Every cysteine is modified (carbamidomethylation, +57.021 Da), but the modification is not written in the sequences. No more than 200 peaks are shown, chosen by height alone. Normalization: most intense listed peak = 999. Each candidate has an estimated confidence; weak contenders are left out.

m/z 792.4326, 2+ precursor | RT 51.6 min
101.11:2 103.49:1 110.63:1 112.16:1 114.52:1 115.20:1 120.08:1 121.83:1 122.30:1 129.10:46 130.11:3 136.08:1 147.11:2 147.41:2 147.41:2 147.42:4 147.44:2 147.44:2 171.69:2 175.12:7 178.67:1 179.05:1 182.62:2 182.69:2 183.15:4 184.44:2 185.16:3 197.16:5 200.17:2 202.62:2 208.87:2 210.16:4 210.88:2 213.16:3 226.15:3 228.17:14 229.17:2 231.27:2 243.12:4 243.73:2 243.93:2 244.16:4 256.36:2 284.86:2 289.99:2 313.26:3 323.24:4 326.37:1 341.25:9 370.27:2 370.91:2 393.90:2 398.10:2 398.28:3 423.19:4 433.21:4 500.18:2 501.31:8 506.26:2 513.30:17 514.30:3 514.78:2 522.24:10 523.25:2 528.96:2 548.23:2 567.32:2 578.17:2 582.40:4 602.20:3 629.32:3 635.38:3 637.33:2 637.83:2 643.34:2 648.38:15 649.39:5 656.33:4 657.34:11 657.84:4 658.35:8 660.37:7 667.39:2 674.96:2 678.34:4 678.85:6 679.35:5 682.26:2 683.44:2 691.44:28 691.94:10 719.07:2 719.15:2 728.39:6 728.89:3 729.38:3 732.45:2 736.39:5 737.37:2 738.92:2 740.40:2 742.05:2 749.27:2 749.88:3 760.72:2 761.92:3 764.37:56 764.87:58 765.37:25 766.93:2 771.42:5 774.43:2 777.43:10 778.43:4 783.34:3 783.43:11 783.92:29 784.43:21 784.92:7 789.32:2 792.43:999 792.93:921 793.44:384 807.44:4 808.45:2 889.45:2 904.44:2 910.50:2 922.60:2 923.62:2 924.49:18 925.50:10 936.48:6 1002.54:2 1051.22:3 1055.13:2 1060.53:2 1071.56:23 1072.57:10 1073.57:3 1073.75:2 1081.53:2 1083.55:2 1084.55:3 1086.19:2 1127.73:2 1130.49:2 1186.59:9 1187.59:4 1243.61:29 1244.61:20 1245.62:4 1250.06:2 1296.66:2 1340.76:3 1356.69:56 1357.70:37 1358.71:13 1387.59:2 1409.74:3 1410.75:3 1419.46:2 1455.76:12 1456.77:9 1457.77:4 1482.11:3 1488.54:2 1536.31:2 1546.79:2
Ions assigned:
101.11 a1
120.08 imm. F
175.12 y1
185.16 int. VL-CO
200.17 a2
210.16 b2-H2O
213.16 int. VL
228.17 b2
229.17 b2 isotope
313.26 a3
323.24 b3-H2O
341.25 b3
398.28 b4
433.21 int. LGDF
501.31 y5
513.30 b5
514.30 b5 isotope
643.34 b6-NH3
648.38 y6
649.39 y6 isotope
660.37 b6
678.85 y12++
679.35 y12++ isotope
728.39 y13++
728.89 y13++ isotope
777.43 y7
778.43 y7 isotope
783.43 prec-H2O++
783.92 prec-NH3++
784.43 prec-NH3++ isotope
784.92 prec-NH3++ 2nd isotope
792.43 prec++
792.93 prec++ isotope
793.44 prec++ 2nd isotope
807.44 b7
808.45 b7 isotope
924.49 y8
925.50 y8 isotope
936.48 b8
1071.56 y9
1072.57 y9 isotope
1073.57 y9 2nd isotope
1083.55 b9
1186.59 y10
1187.59 y10 isotope
1243.61 y11
1244.61 y11 isotope
1245.62 y11 2nd isotope
1296.66 b12
1356.69 y12
1357.70 y12 isotope
1358.71 y12 2nd isotope
1409.74 b13
1410.75 b13 isotope
1455.76 y13
1456.77 y13 isotope
1457.77 y13 2nd isotope
Rank 1: KVLGDFFEFGGVLR - 0.99
Modifications: none | Neutral mass: 1582.851 Da | Residues the ladder does not order: G10-V12

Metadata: Sample details: run type: standard. Spectra were acquired by HCD fragmentation. No biological sample was used; the peptides were synthesised.